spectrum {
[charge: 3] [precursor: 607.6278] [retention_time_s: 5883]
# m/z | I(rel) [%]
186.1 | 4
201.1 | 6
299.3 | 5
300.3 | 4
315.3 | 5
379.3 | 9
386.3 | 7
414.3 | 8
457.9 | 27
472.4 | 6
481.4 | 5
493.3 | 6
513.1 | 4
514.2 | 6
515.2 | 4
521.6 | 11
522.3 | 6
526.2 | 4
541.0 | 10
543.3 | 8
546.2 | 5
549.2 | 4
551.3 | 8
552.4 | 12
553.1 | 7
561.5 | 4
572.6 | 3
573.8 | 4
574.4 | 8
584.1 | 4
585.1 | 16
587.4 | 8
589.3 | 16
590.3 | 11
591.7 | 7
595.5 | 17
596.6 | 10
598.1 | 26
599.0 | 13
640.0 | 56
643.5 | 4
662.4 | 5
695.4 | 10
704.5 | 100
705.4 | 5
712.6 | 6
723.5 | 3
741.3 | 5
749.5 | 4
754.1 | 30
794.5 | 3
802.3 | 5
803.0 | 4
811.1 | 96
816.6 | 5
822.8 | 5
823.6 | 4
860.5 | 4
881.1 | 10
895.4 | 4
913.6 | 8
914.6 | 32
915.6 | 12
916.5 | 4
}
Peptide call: AENVEGMETKIEDSLR
Probability correct: 99%
Close rivals: -
Modifications: none; Chemical formula: C74H125N21O30S; Mass error: -0.3 ppm; Intensity explained: 44%; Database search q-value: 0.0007; Source protein: Uncharacterized protein (A0A8W8NIP4); Residues: 131-146; Organism: Magallana gigas; Residues the ladder does not order: A1-E2, G6-R16
Ions assigned:
* 704.5 = y12^2
* 811.1 = y14^2
* 640.0 = y11^2
* 754.1 = y13^2
* 695.4 = y12-H2O^2
* 541.0 = y14^3
* 543.3 = b5
* 414.3 = b4
* 201.1 = b2
* 315.3 = b3
* 526.2 = b5-NH3

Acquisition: This one is from Magallana gigas. The study asks how hypoxia-reoxygenation stress changes mitochondrial function and the mitochondrial proteome and phosphoproteome of the hypoxia-tolerant Pacific oyster. Gill mitochondria from oysters exposed to normoxia (control), 24 h hypoxia, or hypoxia followed by 1 h reoxygenation were analysed. Total mitochondrial proteome (n=3 per condition) and phosphoprotein-enriched fractions (n=5 per condition) were measured. Sample details: material: gill mitochondria; extract: phosphoprotein-enriched mitochondrial proteins. Peptides were generated by digestion with trypsin. Spectra were acquired by CID fragmentation. Low-resolution MS/MS; allow 0.5 m/z on fragment masses.